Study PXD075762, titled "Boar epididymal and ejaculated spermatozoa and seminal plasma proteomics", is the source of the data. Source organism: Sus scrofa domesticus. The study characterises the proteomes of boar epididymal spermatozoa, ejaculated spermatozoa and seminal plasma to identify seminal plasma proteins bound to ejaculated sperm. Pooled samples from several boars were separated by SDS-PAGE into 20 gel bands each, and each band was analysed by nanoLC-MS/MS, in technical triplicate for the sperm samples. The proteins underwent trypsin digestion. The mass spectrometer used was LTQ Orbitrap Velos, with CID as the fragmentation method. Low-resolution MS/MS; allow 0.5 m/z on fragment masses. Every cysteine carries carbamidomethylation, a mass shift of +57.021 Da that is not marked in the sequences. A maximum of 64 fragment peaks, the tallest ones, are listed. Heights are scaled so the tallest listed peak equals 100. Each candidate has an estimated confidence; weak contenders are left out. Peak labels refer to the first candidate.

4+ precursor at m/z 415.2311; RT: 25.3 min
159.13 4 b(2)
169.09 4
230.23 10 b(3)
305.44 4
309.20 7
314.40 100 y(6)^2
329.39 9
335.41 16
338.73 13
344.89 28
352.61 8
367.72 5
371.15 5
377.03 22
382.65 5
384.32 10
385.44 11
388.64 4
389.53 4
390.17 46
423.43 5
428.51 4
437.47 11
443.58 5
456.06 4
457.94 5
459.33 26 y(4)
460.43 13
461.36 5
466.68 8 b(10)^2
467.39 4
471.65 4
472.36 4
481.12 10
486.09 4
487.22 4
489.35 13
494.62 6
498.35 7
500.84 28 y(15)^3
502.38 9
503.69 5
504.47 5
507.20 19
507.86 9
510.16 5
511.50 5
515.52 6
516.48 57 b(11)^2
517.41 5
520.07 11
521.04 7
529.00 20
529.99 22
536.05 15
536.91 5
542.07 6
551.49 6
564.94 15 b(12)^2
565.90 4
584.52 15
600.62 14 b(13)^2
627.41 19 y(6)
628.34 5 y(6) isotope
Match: ASAAPHKAPTVPAPSQK, 99%
Molecular formula: C73H120N22O22; Monoisotopic mass: 1656.8948 Da; Precursor mass error: +0.3 ppm; Share of listed intensity explained: 37%; Bond coverage: 6 of 16; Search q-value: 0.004; Residues whose order the peaks leave open: A1-S2, A4-T10, P14-K17